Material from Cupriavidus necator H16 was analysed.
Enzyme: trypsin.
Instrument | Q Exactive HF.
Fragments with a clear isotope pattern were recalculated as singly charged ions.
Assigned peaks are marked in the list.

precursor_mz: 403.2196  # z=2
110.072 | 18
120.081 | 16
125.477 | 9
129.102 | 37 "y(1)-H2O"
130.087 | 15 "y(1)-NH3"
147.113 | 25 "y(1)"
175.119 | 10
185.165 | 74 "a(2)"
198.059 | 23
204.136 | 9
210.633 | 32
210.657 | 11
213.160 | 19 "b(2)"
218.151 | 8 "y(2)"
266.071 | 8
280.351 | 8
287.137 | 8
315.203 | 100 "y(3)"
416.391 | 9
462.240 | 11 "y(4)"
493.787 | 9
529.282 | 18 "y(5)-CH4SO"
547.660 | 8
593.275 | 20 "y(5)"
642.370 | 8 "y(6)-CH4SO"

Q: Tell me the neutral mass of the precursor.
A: Neutral mass = 2 × (m/z − 1.00728) = 804.425 Da.

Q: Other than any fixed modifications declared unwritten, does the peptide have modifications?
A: Yes, the peptide bears oxidation on M4.

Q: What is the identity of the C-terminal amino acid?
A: Lysine, symbol K.

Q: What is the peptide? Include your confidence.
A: VLMM[Oxidation]PAK
Confidence: 90%
Next best: VLM[Oxidation]MPAK (5%)

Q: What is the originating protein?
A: Small ribosomal subunit protein uS5 (rpsE, Q0K636), residues 100 to 106.

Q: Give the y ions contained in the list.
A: y1, y2, y3, y4 and y5.

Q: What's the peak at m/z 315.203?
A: The signal at m/z 315.203 corresponds to y(3), namely the last 3 residues (PAK), charge 1+.